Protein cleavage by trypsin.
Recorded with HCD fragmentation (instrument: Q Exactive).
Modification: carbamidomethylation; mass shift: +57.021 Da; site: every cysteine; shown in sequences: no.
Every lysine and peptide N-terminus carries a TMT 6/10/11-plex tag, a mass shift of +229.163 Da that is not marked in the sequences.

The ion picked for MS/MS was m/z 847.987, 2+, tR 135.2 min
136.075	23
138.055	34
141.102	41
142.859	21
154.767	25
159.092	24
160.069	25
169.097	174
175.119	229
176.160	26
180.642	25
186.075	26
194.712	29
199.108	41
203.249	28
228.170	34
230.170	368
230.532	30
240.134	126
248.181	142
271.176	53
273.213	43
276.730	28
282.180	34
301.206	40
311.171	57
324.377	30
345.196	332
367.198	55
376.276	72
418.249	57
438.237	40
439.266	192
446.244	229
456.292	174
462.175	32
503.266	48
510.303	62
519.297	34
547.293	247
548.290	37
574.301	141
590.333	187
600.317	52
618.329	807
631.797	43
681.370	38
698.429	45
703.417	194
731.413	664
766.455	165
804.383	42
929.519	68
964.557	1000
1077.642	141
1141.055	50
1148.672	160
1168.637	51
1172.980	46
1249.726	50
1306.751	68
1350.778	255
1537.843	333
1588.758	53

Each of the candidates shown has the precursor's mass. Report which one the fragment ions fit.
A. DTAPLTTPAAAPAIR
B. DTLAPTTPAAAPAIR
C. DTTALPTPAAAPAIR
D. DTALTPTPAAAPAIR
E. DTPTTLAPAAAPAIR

C, sequence DTTALPTPAAAPAIR. Match counts for b and y ions: 9 for A, 9 for B, 15 for C, 11 for D and 9 for E.

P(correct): 0.99
Assignments: 141.102 int(PA-CO) | 169.097 int(PA) | 175.119 y1 | 199.108 int(PT) | 230.170 intact tag | 240.134 int(PAA) | 271.176 y2-NH3 | 282.180 int(ALP) | 311.171 int(PAAA) | 345.196 b1 | 367.198 int(PTPA) | 418.249 a2 | 438.237 int(PTPAA) | 439.266 y4-NH3 | 446.244 b2 | 456.292 y4 | 510.303 y5-NH3 | 519.297 a3 | 547.293 b3 | 590.333 a4 | 600.317 b4-H2O | 618.329 b4 | 703.417 a5 | 731.413 b5 | 766.455 y8 | 929.519 b7 | 964.557 y10 | 1077.642 y11 | 1148.672 y12 | 1168.637 b10 | 1249.726 y13 | 1350.778 y14